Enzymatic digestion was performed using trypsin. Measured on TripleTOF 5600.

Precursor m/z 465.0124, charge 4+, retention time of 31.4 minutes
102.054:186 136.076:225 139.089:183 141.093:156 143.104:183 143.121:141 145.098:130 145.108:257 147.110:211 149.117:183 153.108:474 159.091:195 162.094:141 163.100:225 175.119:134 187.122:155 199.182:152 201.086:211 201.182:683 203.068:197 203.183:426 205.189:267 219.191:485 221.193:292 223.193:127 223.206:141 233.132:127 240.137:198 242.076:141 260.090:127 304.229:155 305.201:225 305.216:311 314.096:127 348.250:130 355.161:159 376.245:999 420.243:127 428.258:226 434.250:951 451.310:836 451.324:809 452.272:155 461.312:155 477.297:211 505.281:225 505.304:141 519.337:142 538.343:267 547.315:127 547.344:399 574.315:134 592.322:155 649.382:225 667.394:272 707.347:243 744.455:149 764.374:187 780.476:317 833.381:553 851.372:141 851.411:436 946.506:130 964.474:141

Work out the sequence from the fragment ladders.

The precursor sits at m/z 465.0124 with charge 4+, so the neutral mass is 1856.020 Da.

y series, reading in from the C-terminus, initial value water plus a proton (19.018):
y1 451.324: +432.306 = K(+304.21)
y2 538.343: +87.019 = S
y3 667.394: +129.051 = E
y4 780.476: +113.082 = L/I
Spacing between the final y ion and MH+: 1076.55 = residues left unassigned

b ladder as read from the N-terminus, with a proton (1.007) as the base:
b1 376.245: +375.238 = A with the terminal +304.21
b3 592.322: +216.077 = a gap that fits D + T, or E + S (order open)
b4 707.347: +115.025 = D
b5 764.374: +57.027 = G
b6 851.411: +87.037 = S

Joining the ladders at b 851.411 and y 780.476: 226.15 = residues left unassigned

Sequence with mass gaps: [iTRAQ8plex]-A{216.077}DGS{226.15}LESK[iTRAQ8plex]. Read L as L or I.

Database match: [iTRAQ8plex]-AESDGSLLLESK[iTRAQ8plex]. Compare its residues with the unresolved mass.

ES accounts for the 216.077 gap (calc. 216.075).
LL accounts for the 226.15 gap (calc. 226.168).
The whole peptide comes to 1856.035 Da, against 1856.020 measured.

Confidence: 99%
Interpreted peaks: 102.054 imm(E), 348.250 a(1), 376.245 b(1), 451.324 y(1), 477.297 a(2), 538.343 y(2), 547.344 y(7)^2, 574.315 b(3)-H2O, 592.322 b(3), 649.382 y(3)-H2O, 667.394 y(3), 707.347 b(4), 764.374 b(5), 780.476 y(4), 833.381 b(6)-H2O, 851.411 b(6), 964.474 b(7)